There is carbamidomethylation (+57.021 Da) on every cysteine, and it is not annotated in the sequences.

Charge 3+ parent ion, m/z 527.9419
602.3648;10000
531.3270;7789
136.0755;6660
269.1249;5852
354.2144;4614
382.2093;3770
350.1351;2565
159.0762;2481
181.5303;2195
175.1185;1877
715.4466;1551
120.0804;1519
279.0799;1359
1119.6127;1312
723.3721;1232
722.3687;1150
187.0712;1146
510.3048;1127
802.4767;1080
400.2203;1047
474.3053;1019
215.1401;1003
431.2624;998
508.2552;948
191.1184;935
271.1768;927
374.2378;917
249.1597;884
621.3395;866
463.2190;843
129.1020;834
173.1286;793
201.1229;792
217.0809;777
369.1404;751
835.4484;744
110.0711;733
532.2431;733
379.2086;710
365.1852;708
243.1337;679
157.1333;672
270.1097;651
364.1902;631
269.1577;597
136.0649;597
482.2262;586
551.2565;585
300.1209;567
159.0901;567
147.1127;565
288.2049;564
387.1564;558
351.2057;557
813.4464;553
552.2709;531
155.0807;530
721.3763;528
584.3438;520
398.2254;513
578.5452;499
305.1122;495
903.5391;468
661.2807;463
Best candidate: DAYISETSIAGSVLR
Assignment confidence: near certain
Modifications: none; Elemental formula: C68H112N18O25; Theoretical neutral mass: 1580.8046 Da; Precursor mass error: -0.5 ppm; Backbone bonds with an ion: 11 of 14; Species: Mus musculus; Order taken from the database: D1-A2, S5-E6, S12-V13
Ion assignments: y(1) = 175.1185, y(2) = 288.2049, y(4) = 474.3053, y(5) = 531.3270, y(6) = 602.3648, y(7) = 715.4466, y(8) = 802.4767, y(9) = 903.5391, y(11) = 1119.6127, b(2) = 187.0712, b(3) = 350.1351, b(4) = 463.2190, y(2)-NH3 = 271.1768, y(6)-H2O = 584.3438, b(5)-H2O = 532.2431, b(6)-H2O = 661.2807, a(2) = 159.0762, int IS-CO = 173.1286, int IS = 201.1229, int SE = 217.0809, int YIS = 364.1902, imm Y = 136.0755

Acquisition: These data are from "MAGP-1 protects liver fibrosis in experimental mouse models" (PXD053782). Sample: Mus musculus. Sample conditions: material: liver extracellular matrix scaffold; genotype: wild type (Mfap2+/+ littermate); treatment: carbon tetrachloride (CCl4) injection; time: 8 weeks of CCl4; extract: decellularized insoluble matrix, in-solution digest. Peptides were produced with trypsin as the protease. Instrument = LTQ Orbitrap Elite; fragmentation = HCD.